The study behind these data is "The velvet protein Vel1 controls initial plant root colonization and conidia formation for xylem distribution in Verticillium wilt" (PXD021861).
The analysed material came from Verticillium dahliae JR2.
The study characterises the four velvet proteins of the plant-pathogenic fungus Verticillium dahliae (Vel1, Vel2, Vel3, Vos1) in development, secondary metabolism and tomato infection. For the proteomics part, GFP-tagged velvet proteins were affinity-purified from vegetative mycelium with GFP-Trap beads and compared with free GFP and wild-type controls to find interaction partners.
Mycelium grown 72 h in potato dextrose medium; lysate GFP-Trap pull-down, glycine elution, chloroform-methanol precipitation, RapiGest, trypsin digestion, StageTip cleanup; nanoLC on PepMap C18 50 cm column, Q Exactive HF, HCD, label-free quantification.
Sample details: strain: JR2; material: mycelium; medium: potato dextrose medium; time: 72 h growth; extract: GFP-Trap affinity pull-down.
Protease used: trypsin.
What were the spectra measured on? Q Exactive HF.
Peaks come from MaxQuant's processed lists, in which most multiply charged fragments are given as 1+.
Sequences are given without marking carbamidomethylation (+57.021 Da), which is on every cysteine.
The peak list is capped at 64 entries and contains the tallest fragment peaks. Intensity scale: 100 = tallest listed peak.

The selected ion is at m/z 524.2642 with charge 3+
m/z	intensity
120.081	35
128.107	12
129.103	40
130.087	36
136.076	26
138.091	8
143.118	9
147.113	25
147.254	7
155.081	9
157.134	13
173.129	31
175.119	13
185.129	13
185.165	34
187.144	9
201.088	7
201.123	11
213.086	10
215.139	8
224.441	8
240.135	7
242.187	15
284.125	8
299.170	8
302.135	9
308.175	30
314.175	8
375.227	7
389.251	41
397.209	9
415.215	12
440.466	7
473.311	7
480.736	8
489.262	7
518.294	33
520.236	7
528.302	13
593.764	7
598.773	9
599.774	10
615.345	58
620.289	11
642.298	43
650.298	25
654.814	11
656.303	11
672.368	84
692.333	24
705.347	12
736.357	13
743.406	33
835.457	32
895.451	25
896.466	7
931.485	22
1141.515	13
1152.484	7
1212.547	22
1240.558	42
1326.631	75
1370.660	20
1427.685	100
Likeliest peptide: VTGYEATPAGLAAALK, carrying a calcium ion in place of two protons (+37.947 Da) at an undetermined site (confidence 0.40)
Fragment assignments: 129.10 [y1-H2O] | 130.09 [y1-NH3] | 136.08 [imm(Y)] | 147.11 [y1] | 173.13 [a2] | 201.12 [b2] | 240.14 [b3-H2O] | 242.19 [y2-H2O] | 473.31 [y5] | 736.36 [y15^2+] | 1240.56 [b13] | 1370.66 [y14]